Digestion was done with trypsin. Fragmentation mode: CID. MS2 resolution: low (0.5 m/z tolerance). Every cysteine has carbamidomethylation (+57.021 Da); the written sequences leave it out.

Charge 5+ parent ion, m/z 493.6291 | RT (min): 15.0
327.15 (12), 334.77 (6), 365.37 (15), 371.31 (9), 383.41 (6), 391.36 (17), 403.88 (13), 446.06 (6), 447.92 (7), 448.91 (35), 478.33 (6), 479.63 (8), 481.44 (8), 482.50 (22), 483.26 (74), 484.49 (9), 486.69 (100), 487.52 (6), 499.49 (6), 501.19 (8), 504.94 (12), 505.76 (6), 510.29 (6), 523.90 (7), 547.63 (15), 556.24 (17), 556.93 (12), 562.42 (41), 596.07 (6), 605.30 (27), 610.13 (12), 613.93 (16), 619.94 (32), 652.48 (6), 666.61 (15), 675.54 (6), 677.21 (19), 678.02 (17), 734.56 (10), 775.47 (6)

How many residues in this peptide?
21 residues in total.

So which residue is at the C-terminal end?
Arginine, R.

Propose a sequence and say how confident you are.
ARAESHLENDDDNTDIHRAER, secure

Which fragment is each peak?
| m/z | ion |
|---|---|
| 334.77 | y(5)^2 |
| 391.36 | y(6)^2 |
| 448.91 | y(7)^2 |
| 499.49 | y(8)^2 |
| 613.93 | y(10)^2 |
| 486.69 | y(12)^3 |
| 652.48 | b(6) |
| 383.41 | b(7)^2 |
| 504.94 | b(9)^2 |
| 562.42 | b(10)^2 |
| 619.94 | b(11)^2 |
| 677.21 | b(12)^2 |
| 734.56 | b(13)^2 |

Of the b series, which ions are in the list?
b6, b7, b9, b10, b11, b12 and b13.

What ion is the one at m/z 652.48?
m/z: 652.48 | Ion: b(6) | Description: the first 6 residues (ARAESH), charge 1+